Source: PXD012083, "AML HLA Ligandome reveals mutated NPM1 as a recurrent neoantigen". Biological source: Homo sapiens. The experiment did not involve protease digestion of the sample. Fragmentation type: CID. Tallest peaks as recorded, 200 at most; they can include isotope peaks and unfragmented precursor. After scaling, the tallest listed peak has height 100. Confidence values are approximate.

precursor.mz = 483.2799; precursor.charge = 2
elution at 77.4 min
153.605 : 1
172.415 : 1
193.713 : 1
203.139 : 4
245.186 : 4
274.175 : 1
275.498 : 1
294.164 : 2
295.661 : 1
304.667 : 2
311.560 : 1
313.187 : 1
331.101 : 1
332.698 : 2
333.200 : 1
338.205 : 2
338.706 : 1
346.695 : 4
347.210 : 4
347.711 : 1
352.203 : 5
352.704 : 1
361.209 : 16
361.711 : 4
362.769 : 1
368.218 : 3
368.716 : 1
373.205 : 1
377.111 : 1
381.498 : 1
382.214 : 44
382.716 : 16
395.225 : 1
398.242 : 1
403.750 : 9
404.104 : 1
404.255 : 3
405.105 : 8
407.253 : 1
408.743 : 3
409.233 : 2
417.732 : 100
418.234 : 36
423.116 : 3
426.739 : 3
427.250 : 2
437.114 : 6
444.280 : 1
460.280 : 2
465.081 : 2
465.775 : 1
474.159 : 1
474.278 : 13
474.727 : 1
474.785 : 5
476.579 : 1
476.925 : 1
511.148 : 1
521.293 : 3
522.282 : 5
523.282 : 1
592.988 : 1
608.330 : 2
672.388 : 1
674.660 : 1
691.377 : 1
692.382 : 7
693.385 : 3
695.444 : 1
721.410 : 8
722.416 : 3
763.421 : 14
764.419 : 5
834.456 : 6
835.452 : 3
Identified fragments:
| m/z | ion |
|---|---|
| 203.14 | y2 |
| 274.18 | y3 |
| 294.16 | b2 |
| 313.19 | internal GLAA |
| 346.70 | b6^2+ |
| 373.21 | b7-H2O^2+ |
| 382.21 | b7^2+ |
| 382.72 | b7^2+ M+1 |
| 407.25 | b3 |
| 417.73 | b8^2+ |
| 418.23 | b8^2+ M+1 |
| 444.28 | y5 |
| 474.28 | precursor-H2O^2+ |
| 522.28 | b4 |
| 523.28 | b4 M+1 |
| 672.39 | y7 |
| 692.38 | b6 |
| 693.39 | b6 M+1 |
| 763.42 | b7 |
| 764.42 | b7 M+1 |
| 834.46 | b8 |
| 835.45 | b8 M+1 |
Call: HRIDGLAAL (confident, 99%)
Precursor error: -0.2 ppm; Matched intensity: 67%